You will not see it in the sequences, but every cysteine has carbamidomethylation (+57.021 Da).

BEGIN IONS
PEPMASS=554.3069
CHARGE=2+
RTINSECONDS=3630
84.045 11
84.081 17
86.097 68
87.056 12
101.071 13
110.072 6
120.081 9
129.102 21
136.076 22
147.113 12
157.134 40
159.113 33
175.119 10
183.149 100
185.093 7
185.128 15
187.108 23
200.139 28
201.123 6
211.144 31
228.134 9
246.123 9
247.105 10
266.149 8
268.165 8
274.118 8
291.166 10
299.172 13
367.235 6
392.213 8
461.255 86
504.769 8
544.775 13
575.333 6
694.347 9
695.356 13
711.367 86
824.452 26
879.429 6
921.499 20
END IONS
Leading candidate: VSPIGVYTSGK
Reliability: confident
Modifications: none
Molecular formula: C50H82N12O16
Intensity explained: 71%
Bonds covered: 7 of 10
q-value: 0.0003
Species: Nematostella vectensis
Stretches of unproven order: G5-Y7, S9-G10
Identified fragments: imm K-NH3 (84.081), imm L/I (86.097), y1-H2O (129.102), imm Y (136.076), y1 (147.113), a2 (159.113), internal PI-CO (183.149), internal SP (185.093), b2 (187.108), internal PI (211.144), b3-H2O (266.149), internal PIG (268.165), y3 (291.166), internal PIGV (367.235), y4 (392.213), y9++ (461.255), y10++ (504.769), y7 (711.367), y8 (824.452), y9 (921.499)

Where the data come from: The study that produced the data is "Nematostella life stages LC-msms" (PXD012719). The sample material stems from Nematostella vectensis. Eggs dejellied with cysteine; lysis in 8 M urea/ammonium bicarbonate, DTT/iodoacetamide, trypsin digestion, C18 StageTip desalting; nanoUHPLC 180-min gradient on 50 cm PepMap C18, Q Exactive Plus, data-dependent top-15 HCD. Protease for the digest: trypsin. For these spectra the fragmentation method was HCD.